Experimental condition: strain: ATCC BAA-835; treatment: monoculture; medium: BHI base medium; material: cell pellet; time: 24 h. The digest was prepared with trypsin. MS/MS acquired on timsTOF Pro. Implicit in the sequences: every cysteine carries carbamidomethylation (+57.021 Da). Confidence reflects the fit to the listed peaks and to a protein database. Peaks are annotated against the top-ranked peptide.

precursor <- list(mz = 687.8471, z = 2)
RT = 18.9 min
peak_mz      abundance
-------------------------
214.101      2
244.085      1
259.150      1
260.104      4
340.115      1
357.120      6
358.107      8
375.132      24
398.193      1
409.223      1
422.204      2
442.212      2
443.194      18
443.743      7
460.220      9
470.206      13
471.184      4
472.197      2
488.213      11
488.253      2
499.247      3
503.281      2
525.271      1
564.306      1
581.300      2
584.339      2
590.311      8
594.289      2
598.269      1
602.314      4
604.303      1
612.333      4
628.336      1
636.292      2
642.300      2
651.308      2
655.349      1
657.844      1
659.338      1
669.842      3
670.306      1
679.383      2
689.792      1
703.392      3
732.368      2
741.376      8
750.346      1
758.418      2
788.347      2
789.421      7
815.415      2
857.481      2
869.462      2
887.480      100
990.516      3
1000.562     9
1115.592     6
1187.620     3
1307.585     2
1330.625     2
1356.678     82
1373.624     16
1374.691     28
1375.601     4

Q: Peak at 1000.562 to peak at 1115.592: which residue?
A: Gap: 115.030 | Match: aspartate (D) | Residue mass: 115.027

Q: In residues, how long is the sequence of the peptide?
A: A total of 12 residues.

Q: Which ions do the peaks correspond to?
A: [(887.480, "y8"), (1374.691, "p"), (375.132, "b3"), (470.206, "b4-H2O"), (488.213, "b4"), (1000.562, "y9"), (460.220, "a4"), (358.107, "b3-NH3"), (590.311, "y5"), (1115.592, "y10"), (357.120, "b3-H2O"), (260.104, "b2"), (471.184, "b4-NH3"), (612.333, "internal PSISNL"), (499.247, "internal PSISN"), (703.392, "y6"), (869.462, "y8-H2O"), (503.281, "y4")]

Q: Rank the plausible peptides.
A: QMDIPSISNLEK - 99%